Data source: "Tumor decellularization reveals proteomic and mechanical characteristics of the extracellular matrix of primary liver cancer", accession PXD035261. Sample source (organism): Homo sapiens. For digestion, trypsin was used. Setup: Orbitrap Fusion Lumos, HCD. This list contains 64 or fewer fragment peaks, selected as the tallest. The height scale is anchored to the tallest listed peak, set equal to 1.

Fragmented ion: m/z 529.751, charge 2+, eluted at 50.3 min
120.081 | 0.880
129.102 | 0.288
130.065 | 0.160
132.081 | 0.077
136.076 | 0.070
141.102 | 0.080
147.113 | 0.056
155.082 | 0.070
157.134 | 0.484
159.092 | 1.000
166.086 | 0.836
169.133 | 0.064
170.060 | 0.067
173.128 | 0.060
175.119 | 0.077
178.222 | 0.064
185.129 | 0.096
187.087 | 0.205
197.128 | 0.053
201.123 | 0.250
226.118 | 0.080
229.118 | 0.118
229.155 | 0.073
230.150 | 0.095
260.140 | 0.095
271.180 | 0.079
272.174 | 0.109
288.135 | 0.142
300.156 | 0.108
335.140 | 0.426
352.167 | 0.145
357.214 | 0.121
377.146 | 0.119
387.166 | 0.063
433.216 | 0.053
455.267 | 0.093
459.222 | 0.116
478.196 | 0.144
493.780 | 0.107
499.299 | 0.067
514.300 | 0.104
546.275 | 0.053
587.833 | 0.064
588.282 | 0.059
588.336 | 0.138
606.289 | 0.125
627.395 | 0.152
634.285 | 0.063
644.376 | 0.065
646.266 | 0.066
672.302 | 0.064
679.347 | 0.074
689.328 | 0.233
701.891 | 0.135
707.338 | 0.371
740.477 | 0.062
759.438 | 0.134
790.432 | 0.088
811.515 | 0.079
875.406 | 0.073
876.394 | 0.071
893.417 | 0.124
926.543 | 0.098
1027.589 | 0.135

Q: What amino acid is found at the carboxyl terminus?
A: The residue is phenylalanine (F).

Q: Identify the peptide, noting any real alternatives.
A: TKNDFTWF [confident, 98%]

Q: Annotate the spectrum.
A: immonium F (120.081); immonium W (159.092); y1 (166.086); b2 (230.150); internal TW-28 (260.140); internal TW (288.135); y2 (352.167); internal NDF (377.146); b4 (459.222); internal NDFT (478.196); b5-18 (588.282); b5 (606.289); a6 (679.347); b6-18 (689.328); b6 (707.338); b7-18 (875.406); b7-17 (876.394); b7 (893.417)

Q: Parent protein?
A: Complement factor H (CFH, P08603), residues 519 to 526.

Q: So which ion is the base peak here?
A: Identity of m/z 159.092: immonium W - the immonium ion of tryptophan.